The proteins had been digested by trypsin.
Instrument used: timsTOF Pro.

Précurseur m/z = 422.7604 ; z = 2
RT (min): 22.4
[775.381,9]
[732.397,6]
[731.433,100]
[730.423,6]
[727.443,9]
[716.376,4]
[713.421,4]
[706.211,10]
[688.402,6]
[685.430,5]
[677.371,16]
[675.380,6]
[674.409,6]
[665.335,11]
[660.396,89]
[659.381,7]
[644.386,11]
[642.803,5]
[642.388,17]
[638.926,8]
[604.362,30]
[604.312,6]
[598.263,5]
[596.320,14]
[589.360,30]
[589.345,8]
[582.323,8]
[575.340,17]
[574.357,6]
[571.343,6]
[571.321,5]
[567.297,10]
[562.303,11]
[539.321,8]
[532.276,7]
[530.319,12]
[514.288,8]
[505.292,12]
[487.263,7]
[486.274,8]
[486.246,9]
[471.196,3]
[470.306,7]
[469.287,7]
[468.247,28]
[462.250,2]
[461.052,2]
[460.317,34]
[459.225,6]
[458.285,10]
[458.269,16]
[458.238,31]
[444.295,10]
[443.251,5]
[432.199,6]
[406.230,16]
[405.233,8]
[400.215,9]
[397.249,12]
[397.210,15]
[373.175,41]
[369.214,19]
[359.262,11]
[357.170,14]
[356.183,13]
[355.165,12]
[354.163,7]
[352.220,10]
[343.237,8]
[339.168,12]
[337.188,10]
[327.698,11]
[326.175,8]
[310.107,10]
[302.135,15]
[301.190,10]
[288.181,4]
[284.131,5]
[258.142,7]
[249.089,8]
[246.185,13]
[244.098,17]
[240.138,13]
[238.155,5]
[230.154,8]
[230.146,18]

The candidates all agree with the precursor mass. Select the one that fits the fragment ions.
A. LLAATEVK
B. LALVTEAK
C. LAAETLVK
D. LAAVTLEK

C

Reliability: 99%
Explained peaks: 238.155 = b3-H2O, 246.185 = y2, 302.135 = internal AET, 359.262 = y3, 373.175 = internal AAET, 443.251 = internal ETLV, 460.317 = y4, 468.247 = b5-H2O, 486.246 = b5, 571.343 = y5-H2O, 589.360 = y5, 642.388 = y6-H2O, 660.396 = y6, 713.421 = y7-H2O, 731.433 = y7